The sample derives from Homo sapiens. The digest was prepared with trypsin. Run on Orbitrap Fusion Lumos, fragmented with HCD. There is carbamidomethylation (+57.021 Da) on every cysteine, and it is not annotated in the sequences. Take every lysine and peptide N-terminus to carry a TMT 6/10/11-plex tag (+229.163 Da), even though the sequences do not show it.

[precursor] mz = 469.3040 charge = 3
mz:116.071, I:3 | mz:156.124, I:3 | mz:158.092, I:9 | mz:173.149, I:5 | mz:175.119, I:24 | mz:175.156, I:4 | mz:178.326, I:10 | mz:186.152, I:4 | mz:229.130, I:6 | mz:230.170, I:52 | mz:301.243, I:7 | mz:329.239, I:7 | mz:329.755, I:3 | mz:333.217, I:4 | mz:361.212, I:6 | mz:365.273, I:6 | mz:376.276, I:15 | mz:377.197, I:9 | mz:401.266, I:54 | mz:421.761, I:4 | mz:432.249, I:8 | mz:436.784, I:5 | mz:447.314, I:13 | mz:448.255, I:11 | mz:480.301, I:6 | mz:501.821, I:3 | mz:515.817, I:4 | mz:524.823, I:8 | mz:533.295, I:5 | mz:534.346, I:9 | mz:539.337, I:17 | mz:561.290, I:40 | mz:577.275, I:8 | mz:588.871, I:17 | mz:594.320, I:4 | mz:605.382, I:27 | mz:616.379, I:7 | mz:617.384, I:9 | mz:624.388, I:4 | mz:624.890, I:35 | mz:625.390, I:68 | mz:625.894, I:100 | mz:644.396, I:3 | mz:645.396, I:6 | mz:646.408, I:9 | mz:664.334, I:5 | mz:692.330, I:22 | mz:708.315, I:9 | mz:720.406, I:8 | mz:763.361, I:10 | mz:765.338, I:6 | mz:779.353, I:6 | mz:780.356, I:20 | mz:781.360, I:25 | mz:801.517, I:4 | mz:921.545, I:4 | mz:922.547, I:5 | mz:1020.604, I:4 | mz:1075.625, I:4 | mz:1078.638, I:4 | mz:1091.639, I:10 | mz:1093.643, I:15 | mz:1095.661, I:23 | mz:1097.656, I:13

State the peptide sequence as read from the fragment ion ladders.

The precursor at m/z 469.3040 with charge 3+ has a neutral mass of 1404.890 Da.

From a start of water plus a proton (19.018), the y ions read from the C-terminal end:
y1 376.276: +357.258 = K(+229.16)
y2 447.314: +71.038 = A
y3 534.346: +87.032 = S
y4 605.382: +71.036 = A
y5 720.406: +115.024 = D
Remainder from the last y ion to MH+: 685.49 = a gap that fits K(+229.16) + V, after taking off the terminal +229.16 (order open)

With a proton (1.007) as the starting point, the b ladder from the N-terminus reads:
b1 329.239: +328.232 = V with the terminal +229.16
b3 801.517: +472.278 = a gap that fits D + K(+229.16) (order open)

The complement of y 720.406 lies 357.26 from b 329.239: K(+229.16)

Answer: the peptide is VKDASAK, with calculated mass 1404.891 Da.

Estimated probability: 99%
Ions assigned:
376.276 → y1 +K
447.314 → y2 +A
534.346 → y3 +S
605.382 → y4 +A
720.406 → y5 +D
539.337 → y6 2+ +K
329.239 → b1 +V
801.517 → b3 +KD
401.266 → b3 2+
436.784 → b4 2+ +A
480.301 → b5 2+ +S
515.817 → b6 2+ +A
301.243 → a1
230.170 → intact tag